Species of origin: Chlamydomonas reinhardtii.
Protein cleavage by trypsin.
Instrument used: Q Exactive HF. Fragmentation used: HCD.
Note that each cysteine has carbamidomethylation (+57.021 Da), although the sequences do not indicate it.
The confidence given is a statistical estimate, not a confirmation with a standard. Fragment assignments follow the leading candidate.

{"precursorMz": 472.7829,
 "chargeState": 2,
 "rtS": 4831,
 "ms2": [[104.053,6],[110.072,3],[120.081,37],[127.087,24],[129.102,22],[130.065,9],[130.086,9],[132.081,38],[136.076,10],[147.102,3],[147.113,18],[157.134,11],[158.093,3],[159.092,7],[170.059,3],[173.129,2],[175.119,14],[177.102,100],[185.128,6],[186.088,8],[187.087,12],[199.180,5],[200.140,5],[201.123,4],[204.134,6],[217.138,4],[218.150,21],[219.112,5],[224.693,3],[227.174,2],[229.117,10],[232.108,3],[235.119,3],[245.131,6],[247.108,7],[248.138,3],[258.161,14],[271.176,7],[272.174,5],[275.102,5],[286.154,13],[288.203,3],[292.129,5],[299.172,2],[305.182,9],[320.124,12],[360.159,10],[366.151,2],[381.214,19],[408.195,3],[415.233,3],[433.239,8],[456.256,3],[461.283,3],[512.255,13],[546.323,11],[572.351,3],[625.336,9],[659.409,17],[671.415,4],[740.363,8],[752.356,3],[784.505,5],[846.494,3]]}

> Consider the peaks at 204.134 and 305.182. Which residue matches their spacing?
The difference is 101.048, which corresponds to threonine (T), residue mass 101.048.

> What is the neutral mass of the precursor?
943.551 Da, the result of (m/z minus 1.00728) times 2.

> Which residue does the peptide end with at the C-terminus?
K, lysine.

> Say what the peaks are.
| m/z | ion |
|---|---|
| 129.102 | y1-18 |
| 147.113 | y1 |
| 659.409 | y7 |
| 258.161 | a2 |
| 286.154 | b2 |
| 546.323 | y6 |
| 305.182 | y3 |
| 130.086 | y1-17 |
| 433.239 | y5 |
| 159.092 | imm(W) |
| 204.134 | y2 |
| 415.233 | y5-18 |

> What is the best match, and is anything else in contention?
VWLIGATGK
Probability: 0.99
Could also be: nothing close

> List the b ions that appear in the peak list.
b2.